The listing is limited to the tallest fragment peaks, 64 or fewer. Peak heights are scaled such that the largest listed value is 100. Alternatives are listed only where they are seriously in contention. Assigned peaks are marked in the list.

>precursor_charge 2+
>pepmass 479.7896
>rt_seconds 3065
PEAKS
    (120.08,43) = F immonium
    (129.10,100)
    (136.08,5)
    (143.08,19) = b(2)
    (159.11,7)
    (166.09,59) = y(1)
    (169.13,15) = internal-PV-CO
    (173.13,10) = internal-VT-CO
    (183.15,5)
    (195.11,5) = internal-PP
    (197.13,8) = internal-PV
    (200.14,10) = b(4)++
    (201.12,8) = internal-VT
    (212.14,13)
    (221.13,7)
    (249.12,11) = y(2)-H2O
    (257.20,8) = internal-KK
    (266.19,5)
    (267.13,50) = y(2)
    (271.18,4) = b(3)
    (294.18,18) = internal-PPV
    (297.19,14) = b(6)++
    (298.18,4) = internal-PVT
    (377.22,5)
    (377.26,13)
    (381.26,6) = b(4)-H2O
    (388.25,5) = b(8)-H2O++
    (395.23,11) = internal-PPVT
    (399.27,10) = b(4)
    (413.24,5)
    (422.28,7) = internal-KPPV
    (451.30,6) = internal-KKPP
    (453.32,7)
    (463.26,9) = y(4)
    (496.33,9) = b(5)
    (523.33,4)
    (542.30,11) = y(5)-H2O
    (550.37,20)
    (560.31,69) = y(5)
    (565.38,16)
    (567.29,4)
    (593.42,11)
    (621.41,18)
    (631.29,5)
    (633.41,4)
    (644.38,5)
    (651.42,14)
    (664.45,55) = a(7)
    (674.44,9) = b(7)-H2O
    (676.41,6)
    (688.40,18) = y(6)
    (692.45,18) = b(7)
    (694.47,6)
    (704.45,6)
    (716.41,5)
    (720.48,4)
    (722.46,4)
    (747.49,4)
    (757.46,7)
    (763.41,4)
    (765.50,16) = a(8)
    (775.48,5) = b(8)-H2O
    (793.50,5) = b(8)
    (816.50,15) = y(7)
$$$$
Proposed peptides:
* AAKKPPVTF, very high, 99%
Mods: none | Molecular formula: C46H75N11O11 | Share of listed intensity explained: 64% | Bonds covered: 7 of 8 | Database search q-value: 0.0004 | Protein: Tripartite motif-containing protein 29 (TRIM29, Q14134) | Position in protein: 113-121 | Residues the ladder does not order: none

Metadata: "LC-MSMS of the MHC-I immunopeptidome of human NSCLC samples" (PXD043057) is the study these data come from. This sample is of Homo sapiens origin. The peptides under study were measured in the absence of a protease digestion step. Mass spectrometer used: orbitrap.